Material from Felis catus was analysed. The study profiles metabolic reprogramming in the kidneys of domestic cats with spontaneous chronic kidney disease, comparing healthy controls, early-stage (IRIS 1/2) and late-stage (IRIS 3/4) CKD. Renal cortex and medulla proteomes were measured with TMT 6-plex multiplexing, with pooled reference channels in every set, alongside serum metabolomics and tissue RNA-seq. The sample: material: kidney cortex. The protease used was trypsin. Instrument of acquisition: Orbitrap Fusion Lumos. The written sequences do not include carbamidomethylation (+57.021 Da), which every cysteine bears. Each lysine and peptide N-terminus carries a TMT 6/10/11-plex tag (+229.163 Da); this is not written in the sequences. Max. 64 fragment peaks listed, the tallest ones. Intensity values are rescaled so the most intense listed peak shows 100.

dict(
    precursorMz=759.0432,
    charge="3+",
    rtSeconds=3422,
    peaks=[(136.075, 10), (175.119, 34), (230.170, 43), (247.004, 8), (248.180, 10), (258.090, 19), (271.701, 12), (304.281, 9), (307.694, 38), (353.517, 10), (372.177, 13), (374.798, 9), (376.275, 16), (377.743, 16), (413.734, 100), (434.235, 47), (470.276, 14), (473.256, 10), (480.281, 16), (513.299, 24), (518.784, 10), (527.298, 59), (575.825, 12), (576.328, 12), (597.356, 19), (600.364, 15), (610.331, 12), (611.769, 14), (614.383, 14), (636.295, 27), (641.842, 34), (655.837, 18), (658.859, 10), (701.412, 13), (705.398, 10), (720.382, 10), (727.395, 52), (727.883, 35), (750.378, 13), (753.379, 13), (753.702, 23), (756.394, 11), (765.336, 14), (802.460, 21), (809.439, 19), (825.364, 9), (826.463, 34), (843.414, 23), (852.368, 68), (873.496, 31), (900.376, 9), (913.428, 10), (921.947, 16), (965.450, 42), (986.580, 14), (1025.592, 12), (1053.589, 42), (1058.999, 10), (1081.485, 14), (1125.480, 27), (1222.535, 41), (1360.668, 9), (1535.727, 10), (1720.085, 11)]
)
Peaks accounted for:
413.734 → b(5)++
852.368 → y(8)
527.298 → b(7)++
434.235 → y(4)
230.170 → cleaved tag
965.450 → y(9)
1053.589 → b(7)
1222.535 → y(11)
307.694 → b(3)++
826.463 → b(5)
175.119 → y(1)
1125.480 → y(10)
636.295 → y(6)
597.356 → b(3)-NH3
809.439 → b(5)-NH3
258.090 → int. PC
655.837 → b(9)++
614.383 → b(3)
611.769 → y(11)++
765.336 → y(7)
470.276 → b(6)++
576.328 → b(8)++ isotope
575.825 → b(8)++
1025.592 → a(7)
518.784 → b(7)-NH3++
Top hit: LRDPDINPCLSESDASTR
Match confidence: 0.99
Modifications: only the fixed ones
Monoisotopic mass: 2274.1113 Da
Intensity explained: 57%
Cleavages seen: 11 of 17
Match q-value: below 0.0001
Taxon: Felis catus
Order not fixed by the main ion series: L1-D3, P4-D5, S13-D14, A15-T17